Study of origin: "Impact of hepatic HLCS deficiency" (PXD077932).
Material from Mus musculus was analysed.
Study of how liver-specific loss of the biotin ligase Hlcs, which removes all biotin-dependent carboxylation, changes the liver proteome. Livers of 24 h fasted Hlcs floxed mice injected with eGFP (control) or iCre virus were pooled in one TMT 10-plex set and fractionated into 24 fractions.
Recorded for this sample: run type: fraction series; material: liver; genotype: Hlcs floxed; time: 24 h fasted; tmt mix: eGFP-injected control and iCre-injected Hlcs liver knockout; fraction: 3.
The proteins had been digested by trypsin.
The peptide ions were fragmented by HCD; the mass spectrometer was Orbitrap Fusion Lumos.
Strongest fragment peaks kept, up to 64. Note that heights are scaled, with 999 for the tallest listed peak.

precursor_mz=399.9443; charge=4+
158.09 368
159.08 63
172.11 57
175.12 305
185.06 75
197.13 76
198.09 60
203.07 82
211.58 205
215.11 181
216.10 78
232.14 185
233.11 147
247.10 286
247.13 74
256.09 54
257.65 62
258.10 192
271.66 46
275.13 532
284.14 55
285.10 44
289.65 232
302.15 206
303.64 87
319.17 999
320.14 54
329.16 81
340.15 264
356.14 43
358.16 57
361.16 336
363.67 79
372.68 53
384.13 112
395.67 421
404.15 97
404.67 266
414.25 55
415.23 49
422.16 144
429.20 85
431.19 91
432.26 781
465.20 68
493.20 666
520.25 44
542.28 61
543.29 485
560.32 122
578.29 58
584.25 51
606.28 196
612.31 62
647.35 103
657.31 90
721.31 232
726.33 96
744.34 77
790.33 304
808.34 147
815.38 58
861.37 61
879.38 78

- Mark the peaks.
  175.12 is y1, 232.14 is y2, 319.17 is y3, 432.26 is y4, 560.32 is y5, 647.35 is y6, 275.13 is b2, 422.16 is b3, 211.58 is b3++, 493.20 is b4, 247.10 is b4++, 606.28 is b5, 303.64 is b5++, 721.31 is b6, 361.16 is b6++, 808.34 is b7, 404.67 is b7++, 879.38 is b8, 158.09 is y1-NH3, 215.11 is y2-NH3, 302.15 is y3-NH3, 414.25 is y4-H2O, 415.23 is y4-NH3, 543.29 is y5-NH3, 271.66 is y5-H2O++, 358.16 is b3-CH4SO, 404.15 is b3-H2O, 429.20 is b4-CH4SO, 542.28 is b5-CH4SO, 657.31 is b6-CH4SO, 744.34 is b7-CH4SO, 790.33 is b7-H2O, 395.67 is b7-H2O++, 815.38 is b8-CH4SO, 861.37 is b8-H2O, 431.19 is b8-H2O++, 247.13 is a2, 465.20 is a4, 578.29 is a5, 159.08 is internal SA, 185.06 is internal DS-H2O, 198.09 is internal SQ-H2O, 203.07 is internal DS, 216.10 is internal SQ, 285.10 is internal HM(+15.99), 356.14 is internal HM(+15.99)A

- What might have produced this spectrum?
  HHM(+15.99)ALDSAASQLSGR
Probability correct: 0.99